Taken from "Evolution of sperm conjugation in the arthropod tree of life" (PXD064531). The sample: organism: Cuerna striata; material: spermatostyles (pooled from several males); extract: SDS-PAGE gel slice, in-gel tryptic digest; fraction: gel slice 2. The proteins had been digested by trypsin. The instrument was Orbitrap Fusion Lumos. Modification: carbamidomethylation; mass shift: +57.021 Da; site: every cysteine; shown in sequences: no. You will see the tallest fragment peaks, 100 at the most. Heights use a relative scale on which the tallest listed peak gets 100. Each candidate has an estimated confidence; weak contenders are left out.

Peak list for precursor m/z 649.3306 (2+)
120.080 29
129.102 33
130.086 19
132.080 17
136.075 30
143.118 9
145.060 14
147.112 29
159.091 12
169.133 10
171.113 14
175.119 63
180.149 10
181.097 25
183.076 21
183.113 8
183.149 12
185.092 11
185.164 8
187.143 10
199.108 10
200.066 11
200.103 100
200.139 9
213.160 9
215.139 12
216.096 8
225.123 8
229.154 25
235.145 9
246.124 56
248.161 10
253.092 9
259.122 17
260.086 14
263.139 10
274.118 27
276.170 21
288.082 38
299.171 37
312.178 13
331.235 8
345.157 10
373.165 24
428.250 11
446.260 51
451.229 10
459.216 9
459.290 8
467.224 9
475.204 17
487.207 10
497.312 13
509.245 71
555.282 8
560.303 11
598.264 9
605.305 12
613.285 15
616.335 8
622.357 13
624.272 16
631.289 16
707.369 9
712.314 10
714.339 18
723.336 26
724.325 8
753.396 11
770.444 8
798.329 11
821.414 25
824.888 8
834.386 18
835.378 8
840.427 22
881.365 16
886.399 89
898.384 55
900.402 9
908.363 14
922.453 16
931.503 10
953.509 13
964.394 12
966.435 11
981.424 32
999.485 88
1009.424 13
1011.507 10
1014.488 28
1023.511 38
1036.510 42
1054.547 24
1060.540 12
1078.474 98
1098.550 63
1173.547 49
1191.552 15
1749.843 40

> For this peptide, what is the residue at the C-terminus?
Arginine (R)

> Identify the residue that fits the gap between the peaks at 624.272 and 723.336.
The residue mass of valine (V) is 99.068, which matches the gap of 99.064.

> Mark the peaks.
175.119,y1 +R
509.245,y4 +YGN
624.272,y5 +D
723.336,y6 +V
886.399,y7 +Y
999.485,y8 +L
1098.550,y9 +V
200.103,b2 +AQ
299.171,b3 +V
183.076,b2-17
136.075,immonium Y

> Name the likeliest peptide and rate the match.
AQVLYVDYGNR 0.99

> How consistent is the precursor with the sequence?
Using the theoretical m/z of 649.3304, one obtains an error of +0.3 ppm.